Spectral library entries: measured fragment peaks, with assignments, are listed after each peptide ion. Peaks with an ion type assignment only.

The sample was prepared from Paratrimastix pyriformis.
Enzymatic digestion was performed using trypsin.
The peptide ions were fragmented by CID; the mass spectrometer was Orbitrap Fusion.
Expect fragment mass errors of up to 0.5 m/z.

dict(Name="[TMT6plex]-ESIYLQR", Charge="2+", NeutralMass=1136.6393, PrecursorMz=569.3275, Mz=[963.58,935.52,835.56,779.36,722.37,694.34,692.43,579.23,562.25,560.42,559.27,531.23,446.22,418.27,416.30,399.19,359.15,331.24,286.21,175.11], height=[60,6,78,53,100,6,12,16,8,64,45,10,20,6,6,11,29,14,12,19], ann=["b6","a6","b5","y6","b4","a4","y5","y4","y4-NH3","p-H2O++","b3","a3","b2","a2","y3","y3-NH3","b1","a1","y2-NH3","y1"])
Confidence in the match: 99%

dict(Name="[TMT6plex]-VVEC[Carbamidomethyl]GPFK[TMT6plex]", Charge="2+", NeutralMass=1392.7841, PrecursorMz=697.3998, Mz=[1065.70,1018.75,990.63,966.54,948.49,837.48,820.33,774.44,746.36,717.25,688.38,677.37,621.36,620.23,558.40,557.31,529.31,523.40,428.28,400.33,376.28,329.33,301.30], height=[100,20,9,61,14,73,10,25,3,21,24,53,3,47,4,67,9,4,37,9,25,51,25], ann=["y7","b7","a7","y6","y6-H2O","y5","y5-NH3","b5","a5","b4","p-H2O++","y4","y3 M+1","y3","b3 M+1","b3","a3","y2","b2","a2","y1","b1","a1"])
Confidence in the match: 99%

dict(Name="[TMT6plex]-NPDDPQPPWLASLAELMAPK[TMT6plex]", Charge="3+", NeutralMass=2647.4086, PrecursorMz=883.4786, Mz=[1460.92,1089.01,1079.72,988.49,987.74,930.98,897.39,896.40,866.88,830.84,822.05,788.36,730.86,675.37,545.32,544.34,473.47,376.27], height=[5,97,4,12,76,18,9,14,11,5,19,4,4,25,5,31,100,4], ann=["b11","b18++","b18-H2O++","y7","b16++","b15++","b6 M+1","b6","b14++","b13++","b13-H2O++","y5","b11++","y4","y3 M+1","y3","y2","y1"])
Confidence in the match: 99%

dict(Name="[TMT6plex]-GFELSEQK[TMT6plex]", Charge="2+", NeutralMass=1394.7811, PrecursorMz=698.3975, Mz=[1109.58,1020.41,962.51,892.44,874.31,864.41,833.37,763.32,720.36,689.76,648.33,633.32,563.20,535.25,504.25,487.19,406.30,376.22,287.23], height=[24,32,47,73,12,15,77,27,71,55,23,31,100,16,79,14,17,43,19], ann=["y7","b7","y6","b6","b6-H2O","a6","y5","b5","y4","p-H2O++","a4","y3","b3","a3","y2","y2-NH3","a2","y1","b1"])
Confidence in the match: 99%

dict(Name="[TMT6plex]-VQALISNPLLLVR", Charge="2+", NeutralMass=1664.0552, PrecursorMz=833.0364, Mz=[1391.96,1337.05,1208.91,1165.86,1137.81,1024.63,955.43,937.59,911.56,841.29,824.19,754.49,710.51,641.34,528.29,457.30,429.40,329.24], height=[19,97,43,21,43,68,42,26,87,25,100,62,26,92,52,56,18,30], ann=["b11","y12","y11","b9","y10","y9","b7","b7-H2O","y8","b6","p-H2O++","b5","y6","b4","b3","b2","a2","b1"])
Confidence in the match: 99%